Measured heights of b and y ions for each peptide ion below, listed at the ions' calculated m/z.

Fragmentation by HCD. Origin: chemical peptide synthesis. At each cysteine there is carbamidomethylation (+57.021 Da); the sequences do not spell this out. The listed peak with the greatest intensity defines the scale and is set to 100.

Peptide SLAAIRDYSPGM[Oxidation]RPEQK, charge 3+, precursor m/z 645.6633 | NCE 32
147.113, 14% = y1
201.123, 43% = b2
272.160, 13% = b3
275.171, 8% = y2
343.198, 6% = b4
479.742, 23% = y8++
501.267, 4% = y4
523.258, 3% = y9++
604.790, 7% = y10++
612.383, 2% = b6
657.368, 2% = y5
717.862, 6% = b13++
727.410, 15% = b7
740.354, 4% = y12++
766.388, 3% = b14++
796.896, 8% = y13++
804.403, 11% = y6
830.909, 27% = b15++
832.415, 24% = y14++
861.425, 6% = y7
867.933, 100% = y15++
890.473, 9% = b8
894.939, 16% = b16++
924.475, 3% = y16++
958.477, 14% = y8
977.505, 28% = b9
1208.573, 2% = y10

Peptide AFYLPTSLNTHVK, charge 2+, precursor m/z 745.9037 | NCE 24
147.113, 13% = y1
219.113, 10% = b2
382.176, 67% = b3
484.288, 3% = y4
495.260, 15% = b4
498.777, 23% = y9++
555.319, 15% = y10++
636.851, 9% = y11++
798.447, 4% = y7
893.477, 4% = b8
996.547, 100% = y9
1109.631, 8% = y10
1272.695, 5% = y11
1344.695, 5% = b12

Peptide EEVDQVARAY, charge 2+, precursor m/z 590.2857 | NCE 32
182.081, 14% = y1
253.118, 8% = y2
259.092, 66% = b2
354.195, 1% = y6++
358.161, 4% = b3
409.219, 26% = y3
411.709, 1% = y7++
461.243, 1% = y8++
464.230, 1% = b8++
473.188, 2% = b4
480.257, 100% = y4
579.325, 72% = y5
601.246, 3% = b5
700.315, 1% = b6
707.383, 60% = y6
771.352, 1% = b7
822.410, 92% = y7
921.479, 47% = y8
927.453, 3% = b8
998.490, 1% = b9
1050.521, 3% = y9

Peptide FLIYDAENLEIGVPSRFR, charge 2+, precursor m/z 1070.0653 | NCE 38
175.119, 30% = y1
261.160, 96% = b2
322.187, 7% = y2
374.244, 12% = b3
644.362, 23% = y11++
662.373, 23% = y5
744.402, 100% = y13++
818.463, 14% = y7
931.547, 13% = y8
939.989, 11% = y16++
1060.590, 7% = y9
1287.717, 8% = y11

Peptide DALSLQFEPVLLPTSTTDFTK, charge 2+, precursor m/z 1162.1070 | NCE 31
187.071, 6% = b2
300.155, 10% = b3
387.187, 12% = b4
395.229, 3% = y3
500.271, 3% = b5
510.256, 4% = y4
611.304, 12% = y5
712.351, 6% = y6
799.383, 7% = y7
900.431, 4% = y8
997.484, 100% = y9
1110.568, 26% = y10
1223.652, 14% = y11
1322.720, 3% = y12
1419.773, 65% = y13
1548.816, 10% = y14
1695.884, 6% = y15

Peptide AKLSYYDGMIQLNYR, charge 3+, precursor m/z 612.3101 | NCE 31
175.119, 10% = y1
200.139, 6% = b2
283.158, 2% = y4++
313.223, 2% = b3
338.182, 26% = y2
347.188, 4% = y5++
400.255, 2% = b4
403.730, 6% = y6++
421.208, 1% = b7++
449.719, 1% = b8++
452.225, 36% = y3
515.239, 1% = b9++
563.319, 4% = b5
565.309, 73% = y4
693.368, 100% = y5
726.382, 4% = b6
806.452, 31% = y6
841.409, 3% = b7
882.443, 1% = y14++
898.430, 14% = b8
937.492, 2% = y7
994.514, 3% = y8
1029.471, 31% = b9
1109.541, 2% = y9
1142.555, 5% = b10
1270.614, 1% = b11
1272.604, 1% = y10

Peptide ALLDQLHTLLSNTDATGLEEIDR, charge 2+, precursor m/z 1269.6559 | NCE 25
175.119, 48% = y1
532.273, 17% = y4
541.298, 23% = b5
654.382, 21% = b6
661.315, 26% = y5
791.441, 70% = b7
892.489, 58% = b8
942.969, 30% = y17++
1003.505, 100% = y9
1005.573, 48% = b9
1063.540, 35% = y19++
1177.595, 20% = y21++
1333.623, 33% = y12
1420.655, 98% = y13
1533.739, 38% = y14
1535.806, 63% = b14
1606.844, 20% = b15
1646.823, 34% = y15
1747.871, 40% = y16
1884.930, 22% = y17

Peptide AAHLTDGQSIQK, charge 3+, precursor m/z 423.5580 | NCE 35
143.081, 9% = b2
147.113, 56% = y1
275.171, 46% = y2
280.140, 100% = b3
305.153, 12% = b6++
333.664, 8% = b7++
388.255, 23% = y3
393.224, 42% = b4
475.287, 86% = y4
494.272, 32% = b5
495.267, 6% = y9++
609.299, 28% = b6
660.367, 9% = y6
666.321, 21% = b7
794.379, 7% = b8

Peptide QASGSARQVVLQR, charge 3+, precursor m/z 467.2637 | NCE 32
175.119, 11% = y1
200.103, 4% = b2
208.634, 1% = y3++
303.178, 5% = y2
416.262, 23% = y3
443.230, 1% = b9++
449.783, 3% = y7++
485.301, 13% = y8++
515.330, 22% = y4
528.817, 23% = y9++
549.307, 3% = b11++
557.328, 43% = y10++
600.844, 100% = y11++
614.398, 7% = y5
636.363, 22% = y12++
658.327, 1% = b7
742.457, 5% = y6

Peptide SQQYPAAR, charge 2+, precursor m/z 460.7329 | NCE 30
175.119, 40% = y1
216.098, 58% = b2
414.246, 100% = y4
577.309, 70% = y5
705.368, 88% = y6

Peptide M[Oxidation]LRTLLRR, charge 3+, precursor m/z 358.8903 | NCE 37
166.114, 1% = y2++
175.119, 100% = y1
222.656, 4% = y3++
279.198, 14% = y4++
329.722, 36% = y5++
331.220, 5% = y2
407.772, 3% = y6++
417.228, 1% = b3
444.304, 6% = y3
464.314, 3% = y7++
518.276, 2% = b4
557.388, 3% = y4
658.436, 4% = y5

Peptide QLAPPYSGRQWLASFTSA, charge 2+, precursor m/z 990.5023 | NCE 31
177.087, 5% = y2
242.150, 25% = b2
278.135, 7% = y3
313.187, 31% = b3
410.240, 1% = b4
425.203, 2% = y4
507.293, 1% = b5
512.235, 2% = y5
583.272, 2% = y6
642.828, 1% = b11++
670.356, 1% = b6
696.356, 4% = y7
699.370, 2% = b12++
734.888, 2% = b13++
737.360, 8% = y13++
757.388, 1% = b7
778.404, 2% = b14++
785.886, 3% = y14++
834.412, 100% = y15++
851.939, 1% = b15++
869.931, 2% = y16++
882.436, 1% = y8
902.462, 1% = b16++
970.510, 1% = b9
1098.569, 2% = b10
1166.595, 1% = y10
1223.617, 4% = y11
1284.648, 2% = b11
1310.649, 4% = y12
1397.732, 4% = b12
1468.770, 4% = b13
1473.712, 2% = y13
1555.802, 2% = b14
1570.765, 6% = y14
1667.818, 15% = y15
1702.870, 1% = b15
1738.855, 2% = y16